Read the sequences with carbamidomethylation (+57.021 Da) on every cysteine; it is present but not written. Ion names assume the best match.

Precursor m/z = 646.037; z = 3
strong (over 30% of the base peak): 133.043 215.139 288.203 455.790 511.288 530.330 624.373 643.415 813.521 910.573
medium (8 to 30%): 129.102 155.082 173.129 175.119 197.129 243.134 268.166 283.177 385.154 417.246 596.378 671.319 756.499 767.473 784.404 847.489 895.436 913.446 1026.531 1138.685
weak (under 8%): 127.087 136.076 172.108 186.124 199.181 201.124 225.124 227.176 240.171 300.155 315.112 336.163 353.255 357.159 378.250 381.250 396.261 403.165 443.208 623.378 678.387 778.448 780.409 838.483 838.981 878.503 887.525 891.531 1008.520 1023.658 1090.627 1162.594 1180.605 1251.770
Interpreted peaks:
- y1 +R, 175.12
- y2 +I, 288.20
- y3 +E, 417.25
- y4 +L, 530.33
- y5 +I, 643.42
- y6 +L, 756.50
- y7 +G, 813.52
- y8 +P, 910.57
- y8^2, 455.79
- y9 +I, 1023.66
- y10 +D, 1138.69
- y11 +I, 1251.77
- y14^2 +PGK, 767.47
- y15^2 +C, 847.49
- b2 +EI, 243.13
- b3 +C, 403.17
- b8, 913.45
- b9 +I, 1026.53
- b11 +PG, 1180.61
- y15-18^2, 838.48
- y15-17^2, 838.98
- b2-18, 225.12
- b3-18, 385.15
- b7-18, 780.41
- b8-18, 895.44
- b9-18, 1008.52
- b11-18, 1162.59
- a2, 215.14
- int(PG-28), 127.09
- int(PG), 155.08
- int(GK), 186.12
- int(LI-28), 199.18
- int(LI), 227.18
- int(IPG), 268.17
- int(PGK), 283.18
- int(CPG), 315.11
- int(IPGL), 381.25
- int(PGKI), 396.26
- int(CPGK), 443.21
- int(PGKID), 511.29
- int(PGLILE), 623.38
- int(PGKIDI), 624.37
- immonium C(cam), 133.04
Top candidate: EICPGKIDIPGLILEIR
ID confidence: firm, 99%
Molecular formula: C87H150N22O25S | Calculated mass: 1935.0863 Da | Intensity explained: 86% | Cleavages seen: 13 of 16 | Protein match: Oxidoreductase, YkgE/YkgF-like (SMUL_1318, A0AA86ALB8) | Residues whose order the peaks leave open: E1-I2, P4-K6

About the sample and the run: Species in the dataset: Sulfurospirillum multivorans and Sulfurospirillum cavolei NBRC 109482. Sample details: material: cells; extract: crude extract, short SDS gel cleanup. Proteins were proteolysed with trypsin. Fragment spectra were generated by HCD and measured on Orbitrap Fusion.